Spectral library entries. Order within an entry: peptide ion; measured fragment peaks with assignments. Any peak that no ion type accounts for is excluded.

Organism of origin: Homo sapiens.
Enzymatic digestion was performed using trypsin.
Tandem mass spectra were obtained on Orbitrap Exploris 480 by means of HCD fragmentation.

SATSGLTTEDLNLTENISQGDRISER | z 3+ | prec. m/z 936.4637
1146.0566	1000 <y20++>
1095.5438	540 <y19++>
1231.1145	388 <y22++>
922.9729	347 <y16++>
1045.0106	317 <y18++>
980.4874	256 <y17++>
1274.6313	247 <y11>
1202.5967	222 <y21++>
866.4384	167 <y15++>
131.0813	157 <a2>
386.1662	153 <b5-H2O>
159.0765	144 <b2>
175.1186	144 <y1>
171.0763	112 <internal TS-H2O>
260.1239	105 <b3>
660.3784	101 <y5>
499.2498	94 <b6-H2O>
1137.0510	93 <y20-H2O++>
637.8234	89 <y11++>
1325.1542	86 <y24++>
1087.0255	83 <y19-NH3++>
329.1445	80 <b4-H2O>
242.1135	75 <b3-H2O>
753.3744	73 <y13++ isotope>
809.4053	72 <y14++>
1036.0012	71 <y18-H2O++>
702.3516	66 <y12++>
1266.1344	63 <y23-NH3++>
404.1773	62 <b5>
1086.5377	62 <y19-H2O++>
752.8736	60 <y13++>
229.1189	55 <internal DL>
359.1911	55 <internal TSGL>
618.3010	45 <b7>
189.0879	44 <internal TS>
1222.1099	44 <y22-H2O++>
ID confidence: 99%

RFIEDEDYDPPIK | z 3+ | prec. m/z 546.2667
454.3024	1000 <y4>
136.0758	649 <Imm-Y>
661.3295	430 <b5>
129.1024	302 <y1-H2O>
905.4001	255 <b7>
417.2613	215 <b3>
120.0809	167 <Imm-F>
147.1131	161 <y1>
357.2495	161 <y3>
847.4207	135 <y7>
389.2663	116 <a3>
130.0864	106 <y1-NH3>
251.1029	104 <internal DY-CO>
790.3730	98 <b6>
245.0765	83 <internal ED>
227.0664	78 <internal ED-H2O>
569.3293	75 <y5>
304.1770	68 <b2>
732.3992	68 <y6>
183.1490	65 <internal PI-CO>
279.0978	60 <internal DY>
308.1990	58 <internal PPI>
217.0821	56 <internal ED-CO>
887.3922	54 <b7-H2O>
762.3786	51 <a6>
211.1442	50 <internal PI>
529.2820	41 <b4-NH3>
195.1131	40 <internal PP>
260.1971	35 <y2>
227.6547	33 <y4++>
436.2902	33 <y4-H2O>
ID confidence: 99%

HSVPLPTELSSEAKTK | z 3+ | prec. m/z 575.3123
129.1025	1000 <y1-H2O>
534.3031	885 <b5>
750.3947	648 <y7>
863.4828	321 <y8>
324.1670	313 <b3>
861.4435	272 <b8>
225.0983	268 <b2>
130.0866	218 <y1-NH3>
147.1123	205 <y1>
663.3705	193 <y6>
516.2906	178 <b5-H2O>
422.2186	177 <b8-H2O++>
992.5244	156 <y9>
1190.6257	147 <y11>
248.1615	137 <y2>
506.3120	118 <a5>
375.1510	116 <internal SSEA>
357.7011	94 <b7-H2O++>
ID confidence: 99%

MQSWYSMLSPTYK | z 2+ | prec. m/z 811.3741
136.0756	1000 <Imm-Y>
129.1024	937 <y1-H2O>
508.2758	682 <y4>
159.0920	614 <Imm-W>
260.1060	567 <b2>
595.3074	470 <y5>
926.4643	461 <y8>
1089.5254	399 <y9>
147.1128	395 <y1>
1362.6436	394 <y11>
130.0864	259 <y1-NH3>
347.1384	230 <b3>
1275.6058	204 <y10>
243.0805	203 <b2-NH3>
329.1287	202 <b3-H2O>
839.4305	191 <y7>
708.3867	188 <y6>
ID confidence: 99%